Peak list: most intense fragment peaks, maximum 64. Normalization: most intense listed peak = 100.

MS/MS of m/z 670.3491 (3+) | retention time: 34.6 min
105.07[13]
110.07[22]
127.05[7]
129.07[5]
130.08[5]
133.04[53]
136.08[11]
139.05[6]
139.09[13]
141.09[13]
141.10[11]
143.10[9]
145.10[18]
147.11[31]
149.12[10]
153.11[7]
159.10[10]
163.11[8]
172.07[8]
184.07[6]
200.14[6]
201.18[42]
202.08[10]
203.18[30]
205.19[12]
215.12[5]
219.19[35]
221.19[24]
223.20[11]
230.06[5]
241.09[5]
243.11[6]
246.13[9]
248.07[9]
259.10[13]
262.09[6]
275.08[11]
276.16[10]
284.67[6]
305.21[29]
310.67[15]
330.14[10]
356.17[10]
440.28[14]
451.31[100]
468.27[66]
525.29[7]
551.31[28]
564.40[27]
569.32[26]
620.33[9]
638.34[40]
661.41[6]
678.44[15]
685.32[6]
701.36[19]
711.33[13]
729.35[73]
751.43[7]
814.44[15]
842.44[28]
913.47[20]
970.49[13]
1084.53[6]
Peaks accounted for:
451.31: y(1)
729.35: b(3)
468.27: b(1)
133.04: immonium C(cam)
551.31: b(2)-18
842.44: b(4)
564.40: y(2)
569.32: b(2)
913.47: b(5)
701.36: a(3)
678.44: y(3)
814.44: a(4)
440.28: a(1)
970.49: b(6)
711.33: b(3)-18
259.10: int(GNS)
136.08: immonium Y
275.08: int(C[+57.0215]N)
202.08: int(NS)
330.14: int(AGNS)
248.07: int(SC[+57.0215])
172.07: int(GN)
661.41: y(3)-17
184.07: int(NS-18)
262.09: int(TC[+57.0215])
243.11: int(AGN)
1084.53: b(7)
241.09: int(GNS-18)
230.06: int(SC[+57.0215]-18)
129.07: int(AG)
Sequences that fit:
1. [+304.2054]-YTC[+57.0215]IAGNSC[+57.0215]NIK[+304.2054] | 0.99
Mods: an iTRAQ 8-plex tag on the N-terminus, carbamidomethylation on C3, carbamidomethylation on C9 and an iTRAQ 8-plex tag on K12 | Molecular formula: C71[13C]14H141N23[15N]2O26S2 | Error: -3.8 ppm | Share of listed intensity explained: 56% | Backbone bonds with an ion: 10 of 11 | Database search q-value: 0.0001 | Stretches of unproven order: S8-C9

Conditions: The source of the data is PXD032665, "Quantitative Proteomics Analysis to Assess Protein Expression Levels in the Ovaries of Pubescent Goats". The material is from Capra hircus. Peptides were produced with trypsin as the protease. The spectra were recorded on Q Exactive HF.